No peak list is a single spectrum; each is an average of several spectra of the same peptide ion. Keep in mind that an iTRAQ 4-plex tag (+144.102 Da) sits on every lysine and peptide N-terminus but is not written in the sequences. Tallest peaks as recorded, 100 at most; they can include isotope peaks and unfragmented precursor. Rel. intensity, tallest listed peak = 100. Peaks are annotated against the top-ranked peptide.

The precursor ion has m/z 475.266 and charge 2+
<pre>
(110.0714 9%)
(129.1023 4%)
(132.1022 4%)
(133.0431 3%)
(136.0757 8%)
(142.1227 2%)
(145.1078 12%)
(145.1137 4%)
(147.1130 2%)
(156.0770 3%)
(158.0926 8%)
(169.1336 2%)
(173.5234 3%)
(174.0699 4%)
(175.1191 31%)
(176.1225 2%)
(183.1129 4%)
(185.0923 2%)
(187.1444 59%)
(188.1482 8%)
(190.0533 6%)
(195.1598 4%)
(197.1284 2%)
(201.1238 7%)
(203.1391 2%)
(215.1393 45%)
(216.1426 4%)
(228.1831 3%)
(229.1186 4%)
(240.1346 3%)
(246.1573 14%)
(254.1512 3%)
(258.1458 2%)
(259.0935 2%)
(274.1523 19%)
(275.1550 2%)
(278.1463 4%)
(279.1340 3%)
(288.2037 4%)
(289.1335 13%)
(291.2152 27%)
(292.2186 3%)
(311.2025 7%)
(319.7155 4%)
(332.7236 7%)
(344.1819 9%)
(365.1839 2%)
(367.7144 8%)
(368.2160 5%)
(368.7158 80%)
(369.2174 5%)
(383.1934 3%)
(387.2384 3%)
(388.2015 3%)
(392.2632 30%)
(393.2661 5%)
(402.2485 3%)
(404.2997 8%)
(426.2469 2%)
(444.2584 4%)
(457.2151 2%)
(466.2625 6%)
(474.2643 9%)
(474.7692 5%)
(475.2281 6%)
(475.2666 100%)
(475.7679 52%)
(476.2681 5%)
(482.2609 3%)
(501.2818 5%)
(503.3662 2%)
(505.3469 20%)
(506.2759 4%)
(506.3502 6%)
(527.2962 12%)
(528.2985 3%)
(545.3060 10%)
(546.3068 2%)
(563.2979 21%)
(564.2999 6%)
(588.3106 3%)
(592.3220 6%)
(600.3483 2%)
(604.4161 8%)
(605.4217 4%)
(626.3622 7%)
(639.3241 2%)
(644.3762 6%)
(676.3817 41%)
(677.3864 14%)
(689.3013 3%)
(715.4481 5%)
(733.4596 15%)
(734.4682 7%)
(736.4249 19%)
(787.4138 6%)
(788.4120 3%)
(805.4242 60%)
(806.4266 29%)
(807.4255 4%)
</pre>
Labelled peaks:
  175.1191 y1
  506.2759 y4
  563.2979 y5
  676.3817 y6
  274.1523 b1
  387.2384 b2
  444.2584 b3
  545.3060 b4
  644.3762 b5
  158.0926 y1-17
  289.1335 y2-17
  388.2015 y3-17
  426.2469 b3-18
  527.2962 b4-18
  626.3622 b5-18
  246.1573 a1
  466.2625 precursor-18(2+)
  475.2666 precursor(2+)
  240.1346 int(GTV-18)
  258.1458 int(GTV)
  145.1078 cleaved tag
  176.1225 y1 M+1
  275.1550 b1 M+1
  475.7679 precursor(2+) M+1
  476.2681 precursor(2+) M+2
  528.2985 b4-18 M+1
  546.3068 b4 M+1
  564.2999 y5 M+1
  677.3864 y6 M+1
ID: ELGTVMR
P(correct): 0.99
Not ruled out: none in contention
Modified residues: only the fixed ones | Calculated mass: 948.5184 Da | Explained intensity: 38% | Cleavages seen: 6 of 6 | Protein match: Calmodulin (CAM, P62203) | Protein's organism: Plasmodium falciparum | Order not fixed by the main ion series: none

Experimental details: Source species: Plasmodium falciparum. Ion dissociation was performed by HCD.